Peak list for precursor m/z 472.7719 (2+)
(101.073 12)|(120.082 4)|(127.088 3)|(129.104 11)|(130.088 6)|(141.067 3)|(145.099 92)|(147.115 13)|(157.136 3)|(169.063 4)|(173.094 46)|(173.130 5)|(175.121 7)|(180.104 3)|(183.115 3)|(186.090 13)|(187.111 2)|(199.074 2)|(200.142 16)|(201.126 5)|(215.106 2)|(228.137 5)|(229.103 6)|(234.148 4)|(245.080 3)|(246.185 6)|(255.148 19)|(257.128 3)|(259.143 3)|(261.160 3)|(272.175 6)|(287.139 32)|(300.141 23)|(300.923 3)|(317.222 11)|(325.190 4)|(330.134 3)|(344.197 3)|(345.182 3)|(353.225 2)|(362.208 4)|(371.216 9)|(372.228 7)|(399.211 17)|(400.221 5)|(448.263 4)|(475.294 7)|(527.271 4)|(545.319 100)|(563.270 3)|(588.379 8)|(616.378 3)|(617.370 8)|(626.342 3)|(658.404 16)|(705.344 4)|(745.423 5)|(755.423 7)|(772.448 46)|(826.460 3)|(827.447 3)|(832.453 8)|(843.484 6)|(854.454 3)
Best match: TANIPMAVK
Reliability: 0.99
PTMs: none; Molecular formula: C41H73N11O12S; Intensity explained: 73%; Bond coverage: 8 of 8; Protein: Acetaldehyde dehydrogenase (Acetylating) (RAK27_04075, A0AAW9K6A1); Location: 229-237; Neutral mass: 943.529 Da
Identified fragments:
- 129.104: y1-18
- 130.088: y1-17
- 145.099: a2
- 147.115: y1
- 173.094: b2
- 186.090: int(AN)
- 200.142: int(NI-28)
- 228.137: int(NI)
- 229.103: int(PM)
- 246.185: y2
- 259.143: a3
- 287.139: b3
- 300.141: int(PMA)
- 317.222: y3
- 325.190: int(NIP)
- 372.228: a4
- 399.211: int(PMAV)
- 400.221: b4
- 448.263: y4
- 545.319: y5
- 658.404: y6
- 755.423: y7-17
- 772.448: y7
- 826.460: y8-17
- 843.484: y8

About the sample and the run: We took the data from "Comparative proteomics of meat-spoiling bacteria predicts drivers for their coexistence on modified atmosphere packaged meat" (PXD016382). Sample conditions: material: bacterial cells; medium: meat simulation medium; time: exponential growth phase. Protease for the digest: trypsin. The fragmentation method was HCD, and the measurements were made on Q Exactive HF-X.